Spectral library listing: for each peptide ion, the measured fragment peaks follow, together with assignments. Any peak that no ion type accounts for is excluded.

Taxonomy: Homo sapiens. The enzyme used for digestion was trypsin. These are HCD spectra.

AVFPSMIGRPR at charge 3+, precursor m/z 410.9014
    120.082 = 332 immonium F
    143.119 = 346 a2
    157.098 = 22 int. PS-CO
    171.114 = 145 b2
    175.121 = 21 y1
    185.093 = 37 int. PS
    217.136 = 45 int. FP-CO
    245.131 = 25 int. FP
    272.174 = 50 y2
    298.125 = 18 int. PSM-H2O
    305.175 = 190 y8+++
    316.135 = 24 int. PSM
    332.164 = 17 int. FPS
    354.198 = 20 y9+++
    365.216 = 44 y6++
    408.732 = 212 y7++
    448.256 = 45 y8-H2O++
    448.748 = 76 y8-NH3++
    457.259 = 999 y8++
    468.273 = 50 y4-NH3
    485.300 = 46 y4
    521.789 = 35 y9-H2O++
    522.284 = 50 y9-NH3++
    530.794 = 685 y9++
    580.324 = 20 y10++
    581.357 = 46 y5-NH3
    598.384 = 43 y5
    642.347 = 18 int. PSMIGR
    712.397 = 33 y6-NH3
    729.427 = 34 y6
    799.432 = 63 y7-NH3
    816.455 = 72 y7
ID confidence: 99%

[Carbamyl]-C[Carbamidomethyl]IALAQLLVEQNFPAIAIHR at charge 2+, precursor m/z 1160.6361
    120.081 = 42 immonium F
    175.119 = 82 y1
    176.049 = 34 a1
    185.129 = 32 int. IA
    200.103 = 39 int. AQ
    204.044 = 259 b1
    312.178 = 98 y2
    313.188 = 85 int. LAQ
    317.128 = 587 b2
    384.225 = 42 int. ALAQ
    388.165 = 999 b3
    425.262 = 71 y3
    426.271 = 58 int. LAQL
    496.299 = 152 y4
    501.249 = 551 b4
    572.286 = 387 b5
    700.342 = 69 b6
    777.472 = 289 y7
    796.403 = 34 b7-NH3
    813.428 = 227 b7
    924.539 = 87 y8
    1038.582 = 120 y9
    1149.619 = 40 y10-NH3
    1166.642 = 227 y10
    1295.684 = 367 y11
    1394.754 = 399 y12
    1507.839 = 435 y13
    1620.921 = 222 y14
    1731.953 = 59 y15-NH3
    1748.981 = 221 y15
    1820.015 = 200 y16
    1933.100 = 80 y17
ID confidence: 99%